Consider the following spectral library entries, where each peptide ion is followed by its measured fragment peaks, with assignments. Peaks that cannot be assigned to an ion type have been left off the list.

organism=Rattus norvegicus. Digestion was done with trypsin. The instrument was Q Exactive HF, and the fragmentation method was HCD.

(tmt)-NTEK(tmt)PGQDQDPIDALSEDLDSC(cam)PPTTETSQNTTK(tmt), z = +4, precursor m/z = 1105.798
m/z 133.043 (I 3.5) imm(C(cam))
m/z 230.170 (I 3.8) cleaved tag
m/z 296.160 (I 3.8) internal PPT
m/z 332.109 (I 3.5) internal SED
m/z 376.275 (I 8.2) y1
m/z 397.210 (I 2.6) internal PIDA
m/z 466.286 (I 9.6) b4²⁺
m/z 477.324 (I 9.2) y2
m/z 526.250 (I 4.0) internal PPTTE
m/z 574.301 (I 3.2) b3
m/z 578.371 (I 8.4) y3
m/z 627.300 (I 3.0) internal PPTTET
m/z 664.865 (I 3.8) b8²⁺
m/z 692.415 (I 10.1) y4
m/z 718.877 (I 3.0) y11²⁺
m/z 728.895 (I 3.6) b9²⁺
m/z 758.397 (I 10.2) y12-H2O²⁺
m/z 758.894 (I 14.3) y12-NH3²⁺
m/z 767.402 (I 100.0) y12²⁺
m/z 786.408 (I 25.3) b10²⁺
m/z 820.474 (I 4.6) y5
m/z 847.424 (I 3.5) y13²⁺
m/z 891.477 (I 11.0) b12²⁺
m/z 907.506 (I 8.1) y6
m/z 931.565 (I 6.6) b4
m/z 948.992 (I 17.8) b13²⁺
m/z 984.510 (I 17.4) b14²⁺
m/z 1008.553 (I 8.4) y7
m/z 1041.051 (I 18.9) b15²⁺
m/z 1075.560 (I 2.9) b16-H2O²⁺
m/z 1084.569 (I 6.5) b16²⁺
m/z 1137.597 (I 5.9) y8
m/z 1149.089 (I 4.8) b17²⁺
m/z 1206.608 (I 12.4) b18²⁺
m/z 1238.648 (I 4.1) y9
m/z 1263.147 (I 4.7) b19²⁺
m/z 1320.656 (I 7.0) b20²⁺
m/z 1328.729 (I 3.8) b8
m/z 1355.163 (I 2.7) b21-H2O²⁺
m/z 1364.186 (I 4.0) b21²⁺
m/z 1435.188 (I 4.8) b22-H2O²⁺
m/z 1444.196 (I 10.4) b22²⁺
m/z 1516.776 (I 3.2) y12-NH3
m/z 1533.800 (I 21.2) y12
m/z 1571.810 (I 6.7) b10
Probability: 0.99

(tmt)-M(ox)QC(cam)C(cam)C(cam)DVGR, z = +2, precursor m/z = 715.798
m/z 112.087 (I 1.3) imm(R-NH3)
m/z 158.093 (I 2.0) y1-NH3
m/z 175.119 (I 6.4) y1
m/z 215.114 (I 2.8) y2-NH3
m/z 230.170 (I 5.2) cleaved tag
m/z 232.141 (I 1.6) y2
m/z 331.209 (I 22.7) y3
m/z 377.203 (I 1.0) b1
m/z 441.267 (I 1.0) b2-CH4SO
m/z 446.236 (I 1.1) y4
m/z 683.798 (I 100.0) precursor-CH4SO²⁺
m/z 926.329 (I 1.4) y7
m/z 1036.385 (I 11.9) y8-H2O
m/z 1054.386 (I 2.1) y8
m/z 1100.383 (I 3.2) b6
m/z 1135.456 (I 1.7) b7-CH4SO
Probability: 0.99

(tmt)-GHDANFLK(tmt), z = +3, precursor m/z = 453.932
m/z 110.071 (I 8.7) imm(H)
m/z 120.081 (I 11.1) imm(F)
m/z 230.171 (I 100.0) cleaved tag
m/z 270.142 (I 11.9) b3²⁺
m/z 287.191 (I 19.8) b1
m/z 305.662 (I 7.9) b4²⁺
m/z 362.682 (I 11.2) b5²⁺
m/z 376.276 (I 59.1) y1
m/z 489.360 (I 39.6) y2
m/z 539.282 (I 5.4) b3
m/z 636.421 (I 5.7) y3
Probability: 0.99

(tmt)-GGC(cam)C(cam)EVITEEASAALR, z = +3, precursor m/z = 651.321
m/z 102.056 (I 48.1) imm(E)
m/z 133.043 (I 12.3) imm(C(cam))
m/z 175.119 (I 43.6) y1
m/z 230.171 (I 100.0) cleaved tag
m/z 430.279 (I 13.4) y4
m/z 504.246 (I 32.8) b3
m/z 517.310 (I 32.5) y5
m/z 588.348 (I 42.3) y6
m/z 664.275 (I 21.7) b4
m/z 717.391 (I 48.1) y7
m/z 793.317 (I 92.0) b5
m/z 846.432 (I 32.2) y8
m/z 864.393 (I 14.2) a6
m/z 892.385 (I 75.0) b6
m/z 947.482 (I 77.2) y9
m/z 1005.475 (I 19.0) b7
m/z 1060.566 (I 32.6) y10
Probability: 0.99